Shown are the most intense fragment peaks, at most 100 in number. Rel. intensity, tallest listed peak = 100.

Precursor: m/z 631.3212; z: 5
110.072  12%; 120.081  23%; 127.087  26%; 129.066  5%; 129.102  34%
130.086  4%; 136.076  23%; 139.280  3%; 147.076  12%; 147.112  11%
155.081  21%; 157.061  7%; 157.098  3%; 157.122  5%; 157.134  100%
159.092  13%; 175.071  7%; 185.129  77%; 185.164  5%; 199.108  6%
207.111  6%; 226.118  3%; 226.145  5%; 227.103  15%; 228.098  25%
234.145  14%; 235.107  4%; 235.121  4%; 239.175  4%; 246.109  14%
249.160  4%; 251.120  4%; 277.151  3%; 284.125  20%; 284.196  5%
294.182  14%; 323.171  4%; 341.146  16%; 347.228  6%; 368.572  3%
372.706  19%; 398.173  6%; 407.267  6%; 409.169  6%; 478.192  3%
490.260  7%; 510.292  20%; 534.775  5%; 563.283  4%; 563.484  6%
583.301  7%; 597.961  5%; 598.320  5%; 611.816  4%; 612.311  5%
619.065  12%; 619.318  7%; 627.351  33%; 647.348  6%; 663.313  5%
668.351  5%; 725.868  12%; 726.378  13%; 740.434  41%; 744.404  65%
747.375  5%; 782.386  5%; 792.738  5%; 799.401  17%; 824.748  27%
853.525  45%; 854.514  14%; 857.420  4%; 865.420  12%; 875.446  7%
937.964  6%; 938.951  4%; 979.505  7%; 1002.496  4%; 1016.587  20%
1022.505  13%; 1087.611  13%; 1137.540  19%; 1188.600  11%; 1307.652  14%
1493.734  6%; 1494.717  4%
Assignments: y1 +K 147.112, y2 +S 234.145, y3 +L 347.228, y4 +Y 510.292, y5 +H 647.348, y6 +P 744.404, y6 2+ 372.706, y8 +FM 1022.505, y9 +D 1137.540, y11 +GI 1307.652, y12 +W 1493.734, y12 2+ 747.375, y15 2+ +PFH 937.964, y20 3+ 824.748, b2 +AL 185.129, b3 +V 284.196, y1-H2O 129.102, y1-NH3 130.086, b26-H2O 2+ 1494.717, a2 157.134, int(GP-CO) 127.087, int(GP) 155.081, int(VG) 157.098, int(PE-CO) 199.108, int(PQ) 226.118, int(PE) 227.103, int(PH) 235.121, int(GPE) 284.125, int(PPQ) 323.171, int(PEN) 341.146, int(PENPPQ) 663.313, imm H 110.072, imm F 120.081, imm Y 136.076, imm W 159.092
Call: ALVGPENPPQFKPFHWGIDFMPHYLSK [confident, 99%]
Theoretical neutral mass: 3151.5742 Da
Error: -1.5 ppm
Intensity explained: 57%
Bonds covered: 14 of 26
From protein: 2-oxoglutarate-dependent dioxygenase 2 (16DOX, Q40131)
Location: 300-326
Neutral mass: 3151.570 Da
Order taken from the database: A1-L2, G4-N7, P8-K12, P13-H15, G17-I18, F20-M21

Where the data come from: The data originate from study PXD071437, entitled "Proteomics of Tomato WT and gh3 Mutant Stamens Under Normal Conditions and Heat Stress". The biological material was derived from Solanum lycopersicum. Cleaved with trypsin. Data were collected on Q Exactive.